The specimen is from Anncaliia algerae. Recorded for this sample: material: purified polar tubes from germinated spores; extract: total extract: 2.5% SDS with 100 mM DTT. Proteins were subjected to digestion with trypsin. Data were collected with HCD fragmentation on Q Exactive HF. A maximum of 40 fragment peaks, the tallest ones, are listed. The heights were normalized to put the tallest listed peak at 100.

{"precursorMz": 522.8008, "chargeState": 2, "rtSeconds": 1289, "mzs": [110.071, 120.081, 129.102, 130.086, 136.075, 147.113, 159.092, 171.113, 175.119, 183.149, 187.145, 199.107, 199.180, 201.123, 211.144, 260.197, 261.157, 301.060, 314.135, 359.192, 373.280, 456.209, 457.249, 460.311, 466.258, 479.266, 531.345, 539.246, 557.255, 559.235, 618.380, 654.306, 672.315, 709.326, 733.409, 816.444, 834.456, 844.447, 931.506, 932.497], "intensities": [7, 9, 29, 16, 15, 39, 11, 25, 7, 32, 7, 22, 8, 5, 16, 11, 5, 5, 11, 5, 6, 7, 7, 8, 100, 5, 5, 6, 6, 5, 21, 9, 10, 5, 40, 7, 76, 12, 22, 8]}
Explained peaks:
- y1, 147.113
- y2, 260.197
- y3, 373.280
- y4, 460.311
- y5, 531.345
- y6, 618.380
- y7, 733.409
- y8, 834.456
- y9, 931.506
- y9^2, 466.258
- b2, 211.144
- b7, 672.315
- y1-18, 129.102
- y1-17, 130.086
- y8-18, 816.444
- y9-18^2, 457.249
- b7-18, 654.306
- a2, 183.149
- int. PT-28, 171.113
- int. PT, 199.107
- int. SL, 201.123
- int. PTD, 314.135
- int. SASL, 359.192
- int. PTDSAS, 559.235
Interpretation: LPTDSASLIK
Probability: 0.99
Runners-up: none
Modifications: none
Chemical formula: C46H81N11O16
Precursor mass error: +0.7 ppm
Intensity explained: 81%
Backbone bonds with an ion: 9 of 9
Protein: Ribosomal protein L23/L25 N-terminal domain-containing protein (H312_03239, A0A059EWS7)
Protein positions: 19-28
Organism: Anncaliia algerae
Observed mass: 1043.587 Da
Order not shown by the fragments: none